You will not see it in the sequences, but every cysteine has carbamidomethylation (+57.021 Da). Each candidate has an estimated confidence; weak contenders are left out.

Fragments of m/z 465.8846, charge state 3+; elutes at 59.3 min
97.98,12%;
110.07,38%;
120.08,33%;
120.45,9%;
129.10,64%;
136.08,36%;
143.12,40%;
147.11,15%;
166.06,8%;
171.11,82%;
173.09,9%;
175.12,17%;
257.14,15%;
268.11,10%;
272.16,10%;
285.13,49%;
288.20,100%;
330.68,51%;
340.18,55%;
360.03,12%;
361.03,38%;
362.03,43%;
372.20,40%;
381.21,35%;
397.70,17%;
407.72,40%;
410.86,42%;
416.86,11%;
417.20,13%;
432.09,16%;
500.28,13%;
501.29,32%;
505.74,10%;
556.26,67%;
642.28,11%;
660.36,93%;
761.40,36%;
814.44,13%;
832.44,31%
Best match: FHTTDDGYAGRR
Probability: 90%
Modified residues: none
Calculated monoisotopic mass: 1394.6327 Da
Precursor error: -0.5 ppm
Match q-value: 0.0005
Taxon: Caenorhabditis elegans
Residues the ladder does not order: T4-D5, G7-R11
Marked peaks: 110.07 = imm. H | 120.08 = imm. F | 136.08 = imm. Y | 175.12 = y1 | 257.14 = a2 | 285.13 = b2 | 340.18 = y6(2+) | 397.70 = y7(2+) | 416.86 = y11(3+) | 505.74 = y9(2+) | 556.26 = y10(2+)

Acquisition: This sample is of Caenorhabditis elegans origin. The sample: material: whole animals, neuronal proteins labelled by TurboID; genotype: pan-neuronal pkc-1(A160E) gain of function; pan-neuronal TurboID; time: young adult; extract: streptavidin-enriched proteins, total peptides. Peptides were generated by digestion with trypsin. Mass spectrometer: Q Exactive HF. Fragmentation method: HCD.